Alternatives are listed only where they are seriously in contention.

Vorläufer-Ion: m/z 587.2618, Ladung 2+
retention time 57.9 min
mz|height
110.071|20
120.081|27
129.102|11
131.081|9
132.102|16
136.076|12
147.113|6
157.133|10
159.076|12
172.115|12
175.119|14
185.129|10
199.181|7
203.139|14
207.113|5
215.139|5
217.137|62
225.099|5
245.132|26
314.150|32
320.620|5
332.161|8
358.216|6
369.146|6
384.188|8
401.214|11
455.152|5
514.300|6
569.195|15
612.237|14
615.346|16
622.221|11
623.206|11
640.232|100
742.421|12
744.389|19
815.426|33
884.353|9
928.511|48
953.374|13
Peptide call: HSDDNAPFSAL (secure, 99%)
Mods: none
Error: -0.7 ppm
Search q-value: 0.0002
Protein match: Elongation factor G (fusA, A0A857DG05)
Species: Dehalobacter restrictus
Order taken from the database: H1-S2
Marked peaks: 132.102 y_1, 203.139 y_2, 225.099 b_2, 455.152 b_4, 569.195 b_5, 640.232 b_6, 320.620 b_6²⁺, 369.146 b_7²⁺, 884.353 b_8, 185.129 y_2-H2O, 622.221 b_6-H2O, 623.206 b_6-NH3, 953.374 b_9-H2O, 612.237 a_6, 314.150 internal PFS-H2O, 332.161 internal PFS, 110.071 H immonium, 120.081 F immonium

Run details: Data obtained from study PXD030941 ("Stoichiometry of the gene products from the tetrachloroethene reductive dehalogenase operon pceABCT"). Sampled organism(s): Dehalobacter restrictus. Digestion enzyme: trypsin. Fragmentation was carried out by HCD, with Orbitrap Exploris 480 as the instrument.